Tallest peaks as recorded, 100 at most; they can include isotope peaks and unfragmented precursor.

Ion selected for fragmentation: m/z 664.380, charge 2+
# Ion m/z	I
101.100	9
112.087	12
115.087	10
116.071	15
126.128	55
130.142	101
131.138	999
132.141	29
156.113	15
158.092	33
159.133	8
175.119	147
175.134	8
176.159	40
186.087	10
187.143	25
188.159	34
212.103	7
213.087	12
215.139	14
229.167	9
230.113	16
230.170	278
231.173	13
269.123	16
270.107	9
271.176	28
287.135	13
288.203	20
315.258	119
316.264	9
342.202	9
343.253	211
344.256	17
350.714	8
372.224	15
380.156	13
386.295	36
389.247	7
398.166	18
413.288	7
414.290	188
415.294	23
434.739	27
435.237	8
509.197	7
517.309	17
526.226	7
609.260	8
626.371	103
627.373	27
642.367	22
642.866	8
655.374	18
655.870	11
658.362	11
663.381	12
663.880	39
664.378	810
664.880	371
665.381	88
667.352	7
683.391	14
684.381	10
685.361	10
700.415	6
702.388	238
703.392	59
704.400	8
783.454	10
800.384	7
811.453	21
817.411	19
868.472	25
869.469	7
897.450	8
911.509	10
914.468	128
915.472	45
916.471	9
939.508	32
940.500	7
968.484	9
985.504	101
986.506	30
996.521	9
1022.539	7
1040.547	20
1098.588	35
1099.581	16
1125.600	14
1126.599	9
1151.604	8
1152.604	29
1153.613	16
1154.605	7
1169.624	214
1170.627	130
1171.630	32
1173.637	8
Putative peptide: [+229.1629]-LAPDGQGATLR, almost certain, 99%
Mods: a TMT 6/10/11-plex tag on the N-terminus; Elemental formula: C54[13C]4H99N16[15N]O18; Theoretical neutral mass: 1326.7459 Da; Share of listed intensity explained: 84%; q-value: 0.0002; Measured neutral mass: 1326.745 Da; Termini: one end was not made by the enzyme; Residues whose order the peaks leave open: none
Marked peaks:
  112.087 imm(R-NH3)
  126.128 tag reporter
  130.142 tag reporter
  131.138 tag reporter
  132.141 tag reporter isotope
  158.092 y1-NH3
  175.119 y1
  186.087 internal-GQ
  187.143 internal-TL-CO
  212.103 internal-GAT-H2O
  213.087 internal-PD
  215.139 internal-TL
  230.113 internal-GAT
  230.170 whole tag
  231.173 whole tag isotope
  270.107 internal-PDG
  271.176 y2-NH3
  288.203 y2
  315.258 a1
  316.264 a1 isotope
  343.253 b1
  344.256 b1 isotope
  372.224 y3-NH3
  386.295 a2
  389.247 y3
  398.166 internal-PDGQ
  414.290 b2
  415.294 b2 isotope
  517.309 y5
  526.226 internal-PDGQGA
  626.371 b4
  627.373 b4 isotope
  655.374 p-H2O²⁺
  655.870 p-H2O²⁺ isotope
  664.378 p²⁺
  664.880 p²⁺ isotope
  665.381 p²⁺ 2nd isotope
  683.391 b5
  684.381 y7-H2O
  685.361 y7-NH3
  702.388 y7
  703.392 y7 isotope
  704.400 y7 2nd isotope
  783.454 a6
  800.384 y8-NH3
  811.453 b6
  817.411 y8
  868.472 b7
  869.469 b7 isotope
  911.509 a8
  914.468 y9
  915.472 y9 isotope
  916.471 y9 2nd isotope
  939.508 b8
  968.484 y10-NH3
  985.504 y10
  986.506 y10 isotope
  1022.539 b9-H2O
  1040.547 b9

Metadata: Biological source: Equus caballus. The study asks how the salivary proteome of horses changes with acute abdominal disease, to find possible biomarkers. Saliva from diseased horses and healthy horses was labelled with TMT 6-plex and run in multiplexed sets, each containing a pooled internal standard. Cleaved with trypsin. Mass spectrometer: Q Exactive Plus.